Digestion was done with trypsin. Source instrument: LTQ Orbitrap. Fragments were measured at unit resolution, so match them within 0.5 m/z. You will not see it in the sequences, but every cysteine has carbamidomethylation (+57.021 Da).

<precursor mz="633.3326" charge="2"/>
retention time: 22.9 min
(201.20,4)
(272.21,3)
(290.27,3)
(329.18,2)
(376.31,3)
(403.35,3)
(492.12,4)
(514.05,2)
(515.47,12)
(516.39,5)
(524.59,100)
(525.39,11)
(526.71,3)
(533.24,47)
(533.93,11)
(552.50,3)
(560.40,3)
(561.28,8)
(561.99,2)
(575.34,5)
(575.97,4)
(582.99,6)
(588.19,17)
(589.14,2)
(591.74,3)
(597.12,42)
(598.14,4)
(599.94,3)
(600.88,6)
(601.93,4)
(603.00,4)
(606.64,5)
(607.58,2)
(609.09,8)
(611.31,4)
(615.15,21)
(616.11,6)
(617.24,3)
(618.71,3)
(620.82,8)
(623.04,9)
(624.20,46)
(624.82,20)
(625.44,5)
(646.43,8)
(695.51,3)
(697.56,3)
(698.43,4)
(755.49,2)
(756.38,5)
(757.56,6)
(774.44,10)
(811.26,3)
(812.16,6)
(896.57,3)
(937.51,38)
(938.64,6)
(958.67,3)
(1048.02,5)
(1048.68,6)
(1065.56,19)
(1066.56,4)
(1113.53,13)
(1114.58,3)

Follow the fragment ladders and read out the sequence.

Precursor m/z = 633.3326, charge = 2+, neutral mass = 1264.651 Da.

y series, reading in from the C-terminus, initial value water plus a proton (19.018):
y2 290.27: +271.25 = possibly D + R (order not shown)
y3 403.35: +113.08 = L/I
y5 646.43: +243.08 = possibly D + K/Q, or E + N, or G + W, or R + S (order not shown)
y6 774.44: +128.01 = K/Q
y7 937.51: +163.07 = Y
y8 1065.56: +128.05 = K/Q
The whole peptide (MH+) lies 200.10 above the last y ion, matching possibly A + E, or L/I + S, or T + V (order not shown)

We read the b series from the N-terminus, starting from a proton (1.007):
b2 201.20: +200.19 = possibly A + E, or L/I + S, or T + V (order not shown)
b3 329.18: +127.98 = K/Q
b? 1113.53: +784.35 = residues left unassigned
Final b -> MH+ less water: 134.12 = residues left unassigned

b 1113.53 plus y 290.27 differs from the neutral mass plus two protons by 137.13 = H

The steps fix {200.19}(K/Q)Y(K/Q){243.08}LH{134.12}, where a mass stands for residues that they leave open. Each L may be isoleucine.

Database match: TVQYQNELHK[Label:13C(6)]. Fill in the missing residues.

200.19 Da is TV, whose residues add up to 200.116.
243.08 Da is NE, whose residues add up to 243.086.
134.12 Da is K[Label:13C(6)], whose residues add up to 134.115.
Whole peptide: calculated 1264.651 Da, measured 1264.651.

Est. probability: 0.99
Peak labels: 290.27: y2 +HK[Label:13C(6)], 403.35: y3 +L, 646.43: y5 +NE, 774.44: y6 +Q, 937.51: y7 +Y, 1065.56: y8 +Q, 533.24: y8^2+, 201.20: b2 +TV, 329.18: b3 +Q, 1113.53: b9, 272.21: y2-18, 756.38: y6-18, 624.20: precursor-18^2+, 938.64: y7 M+1, 1066.56: y8 M+1, 1114.58: b9 M+1